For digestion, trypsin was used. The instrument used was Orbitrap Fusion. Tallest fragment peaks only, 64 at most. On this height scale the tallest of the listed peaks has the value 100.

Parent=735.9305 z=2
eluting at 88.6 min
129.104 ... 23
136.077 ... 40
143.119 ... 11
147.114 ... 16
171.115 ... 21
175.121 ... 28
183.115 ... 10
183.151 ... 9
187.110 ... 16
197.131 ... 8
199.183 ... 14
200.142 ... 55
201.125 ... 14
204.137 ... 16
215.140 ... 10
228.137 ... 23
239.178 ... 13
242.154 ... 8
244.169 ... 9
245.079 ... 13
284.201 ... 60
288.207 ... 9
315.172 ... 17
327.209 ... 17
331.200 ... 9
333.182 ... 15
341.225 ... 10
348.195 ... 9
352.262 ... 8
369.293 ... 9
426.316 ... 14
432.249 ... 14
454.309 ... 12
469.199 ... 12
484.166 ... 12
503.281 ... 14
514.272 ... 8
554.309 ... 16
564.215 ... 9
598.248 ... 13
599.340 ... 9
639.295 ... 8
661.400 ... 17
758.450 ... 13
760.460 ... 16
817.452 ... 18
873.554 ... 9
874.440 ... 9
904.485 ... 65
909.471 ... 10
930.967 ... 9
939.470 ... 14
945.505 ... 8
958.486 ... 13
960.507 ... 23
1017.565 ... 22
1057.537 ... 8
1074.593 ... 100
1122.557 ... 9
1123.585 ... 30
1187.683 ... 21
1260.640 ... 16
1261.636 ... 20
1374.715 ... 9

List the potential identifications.
LGLLGLSNSLAVEGK (confidence 99%)

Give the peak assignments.
m/z 147.114: y1
m/z 204.137: y2
m/z 333.182: y3
m/z 432.249: y4
m/z 817.452: y8
m/z 904.485: y9
m/z 1017.565: y10
m/z 1074.593: y11
m/z 1187.683: y12
m/z 171.115: b2
m/z 284.201: b3
m/z 454.309: b5
m/z 129.104: y1-H2O
m/z 187.110: y2-NH3
m/z 315.172: y3-H2O
m/z 599.340: y6-NH3
m/z 143.119: a2
m/z 426.316: a5
m/z 183.115: internal LS-H2O
m/z 201.125: internal LS
m/z 341.225: internal GLLG

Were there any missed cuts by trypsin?
Zero missed sites.

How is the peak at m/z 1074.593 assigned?
Ion: y11. m/z: 1074.593. Corresponds to the last 11 residues (GLSNSLAVEGK), charge 1+.